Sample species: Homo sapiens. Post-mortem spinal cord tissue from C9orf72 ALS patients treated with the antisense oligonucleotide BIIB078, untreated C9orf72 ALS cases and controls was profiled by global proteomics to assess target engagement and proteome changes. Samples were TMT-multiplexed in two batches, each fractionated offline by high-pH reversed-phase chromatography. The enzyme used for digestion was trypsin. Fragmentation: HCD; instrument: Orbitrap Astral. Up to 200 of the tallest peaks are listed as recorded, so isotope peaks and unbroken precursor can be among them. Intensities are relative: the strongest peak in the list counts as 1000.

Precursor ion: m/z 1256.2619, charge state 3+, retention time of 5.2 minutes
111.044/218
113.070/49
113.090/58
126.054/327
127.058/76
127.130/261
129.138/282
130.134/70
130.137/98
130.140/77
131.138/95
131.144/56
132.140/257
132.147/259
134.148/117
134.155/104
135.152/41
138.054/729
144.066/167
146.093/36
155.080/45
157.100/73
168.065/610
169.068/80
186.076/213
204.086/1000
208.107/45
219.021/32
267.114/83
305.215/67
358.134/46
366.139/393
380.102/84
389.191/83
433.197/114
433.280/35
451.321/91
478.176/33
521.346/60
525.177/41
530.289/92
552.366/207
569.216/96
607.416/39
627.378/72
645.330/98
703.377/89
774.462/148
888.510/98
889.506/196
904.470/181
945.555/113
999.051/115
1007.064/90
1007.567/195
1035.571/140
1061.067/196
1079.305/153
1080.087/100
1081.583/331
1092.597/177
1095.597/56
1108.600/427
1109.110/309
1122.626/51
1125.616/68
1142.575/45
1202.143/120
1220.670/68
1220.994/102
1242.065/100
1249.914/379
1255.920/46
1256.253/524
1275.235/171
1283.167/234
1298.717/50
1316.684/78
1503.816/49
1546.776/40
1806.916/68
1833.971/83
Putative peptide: [+304.2071]-QIVENFSPNQTK[+304.2071] plus an N-glycan near 1753 Da; its composition is open, taking the precursor as the M+1 isotope peak
ID confidence: 0.90
Lower-ranked matches: none close
Neutral mass: 3765.764 Da
Labelled peaks: 204.086 -> HexNAc oxonium; 138.054 -> HexNAc fragment oxonium; 168.065 -> HexNAc-2H2O oxonium; 1108.600 -> y7-17; 366.139 -> HexHexNAc oxonium; 129.138 -> reporter; 127.130 -> reporter; 132.147 -> reporter; 132.140 -> reporter; 1283.167 -> Y2+Fuc(2+); 186.076 -> HexNAc-H2O oxonium; 552.366 -> y2; 1007.567 -> Y0(2+) M+1; 144.066 -> HexNAc fragment oxonium; 774.462 -> b4; 1035.571 -> b6; 134.148 -> reporter; 134.155 -> reporter; 888.510 -> b5; 130.137 -> reporter; 131.138 -> reporter; 451.321 -> y1; 1007.064 -> Y0(2+); 169.068 -> HexNAc-2H2O oxonium M+1; 1316.684 -> b9-17; 130.140 -> reporter; 130.134 -> reporter; 1125.616 -> y7; 305.215 -> cleaved tag; 131.144 -> reporter; 1122.626 -> b7; 1255.920 -> precursor(3+); 135.152 -> reporter; 433.280 -> b1